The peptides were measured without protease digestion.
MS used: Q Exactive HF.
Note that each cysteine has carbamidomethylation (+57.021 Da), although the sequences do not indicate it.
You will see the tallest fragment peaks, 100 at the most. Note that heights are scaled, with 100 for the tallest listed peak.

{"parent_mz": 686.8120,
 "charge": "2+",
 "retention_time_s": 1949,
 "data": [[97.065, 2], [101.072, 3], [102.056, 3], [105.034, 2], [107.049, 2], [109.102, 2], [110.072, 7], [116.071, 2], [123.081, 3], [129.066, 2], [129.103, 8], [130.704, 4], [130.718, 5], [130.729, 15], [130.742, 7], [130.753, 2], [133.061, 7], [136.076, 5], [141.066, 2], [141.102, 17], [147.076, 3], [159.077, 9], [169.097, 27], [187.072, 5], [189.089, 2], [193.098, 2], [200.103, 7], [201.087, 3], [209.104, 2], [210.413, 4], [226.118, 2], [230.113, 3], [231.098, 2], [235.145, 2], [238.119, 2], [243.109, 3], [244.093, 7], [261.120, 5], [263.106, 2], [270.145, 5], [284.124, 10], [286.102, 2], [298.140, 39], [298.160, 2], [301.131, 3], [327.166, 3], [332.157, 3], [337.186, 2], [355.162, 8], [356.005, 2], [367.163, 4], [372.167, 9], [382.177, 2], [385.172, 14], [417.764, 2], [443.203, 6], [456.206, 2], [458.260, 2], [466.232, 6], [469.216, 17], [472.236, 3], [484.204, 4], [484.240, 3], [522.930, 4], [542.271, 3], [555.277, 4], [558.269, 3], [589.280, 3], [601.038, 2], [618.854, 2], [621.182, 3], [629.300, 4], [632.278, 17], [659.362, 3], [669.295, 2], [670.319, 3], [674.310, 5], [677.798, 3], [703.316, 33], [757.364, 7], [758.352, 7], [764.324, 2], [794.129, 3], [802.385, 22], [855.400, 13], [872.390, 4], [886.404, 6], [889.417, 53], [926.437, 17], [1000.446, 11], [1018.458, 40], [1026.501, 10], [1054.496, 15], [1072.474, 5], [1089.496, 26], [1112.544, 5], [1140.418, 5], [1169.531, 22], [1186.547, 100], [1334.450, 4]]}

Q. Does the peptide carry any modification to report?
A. No.

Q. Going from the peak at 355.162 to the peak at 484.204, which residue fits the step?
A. A gap of 129.042 fits glutamate (E), residue mass 129.043.

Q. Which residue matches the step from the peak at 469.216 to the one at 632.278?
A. Here the gap is 163.062, a match for tyrosine (Y) with its residue mass of 163.063.

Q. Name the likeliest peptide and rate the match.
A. DAPAESVAYHAQN (prob. 0.99)

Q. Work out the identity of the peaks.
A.
mz,ion
1186.547,y11
889.417,y8
1018.458,y9
298.140,int. PAE
703.316,y6
169.097,int. AP
1089.496,y10
802.385,y7
1169.531,y11-NH3
469.216,y4
141.102,int. AP-CO
632.278,y5
385.172,int. PAES
1000.446,y9-H2O
284.124,b3
159.077,a2
372.167,int. AYH
355.162,b4
200.103,int. AQ
244.093,y2-NH3
110.072,Imm-H
133.061,y1
886.404,b9-H2O
443.203,int. AYHA
261.120,y2
187.072,b2
1072.474,y10-NH3
136.076,Imm-Y
872.390,y8-NH3
484.204,b5
555.277,int. PAESVA
629.300,y12++
101.072,Imm-Q
332.157,y3
484.240,int. PAESV
102.056,Imm-E
301.131,int. YH
243.109,y2-H2O
327.166,a4
677.798,prec-H2O++
201.087,int. AE
456.206,a5
209.104,int. HA

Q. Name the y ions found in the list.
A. y1, y2, y3, y4, y5, y6, y7, y8, y9, y10, y11 and y12.

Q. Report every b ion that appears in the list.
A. b2, b3, b4 and b5.

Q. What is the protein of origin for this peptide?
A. Activity-dependent neuroprotector homeobox protein (ADNP, Q9H2P0), residues 573 to 585.